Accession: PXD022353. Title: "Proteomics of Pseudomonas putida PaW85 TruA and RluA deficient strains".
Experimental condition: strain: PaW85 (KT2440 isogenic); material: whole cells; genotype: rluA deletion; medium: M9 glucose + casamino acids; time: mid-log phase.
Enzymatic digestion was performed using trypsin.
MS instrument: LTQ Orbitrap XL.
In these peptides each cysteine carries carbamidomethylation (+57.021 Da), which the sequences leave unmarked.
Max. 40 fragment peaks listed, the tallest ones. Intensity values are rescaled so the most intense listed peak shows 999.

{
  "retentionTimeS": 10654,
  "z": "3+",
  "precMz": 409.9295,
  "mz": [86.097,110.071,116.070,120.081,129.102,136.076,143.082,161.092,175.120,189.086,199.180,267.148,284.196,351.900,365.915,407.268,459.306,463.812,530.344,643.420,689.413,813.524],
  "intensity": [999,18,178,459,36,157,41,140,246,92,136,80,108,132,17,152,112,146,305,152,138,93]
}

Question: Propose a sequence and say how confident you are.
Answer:
  STLLGLIAGVKR [0.99]

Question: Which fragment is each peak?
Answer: y(1) +R at 175.120 | y(4) +GVK at 459.306 | y(5) +A at 530.344 | y(6) +I at 643.420 | y(8) +GL at 813.524 | y(8)++ at 407.268 | y(9)++ +L at 463.812 | b(2) +ST at 189.086 | a(2) at 161.092 | internal LLG at 284.196 | L/I immonium at 86.097

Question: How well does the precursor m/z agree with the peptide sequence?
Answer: Calc. m/z 409.9310, error -3.6 ppm.

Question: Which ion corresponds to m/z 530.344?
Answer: m/z 530.344: y(5), the last 5 residues (AGVKR), charge 1+.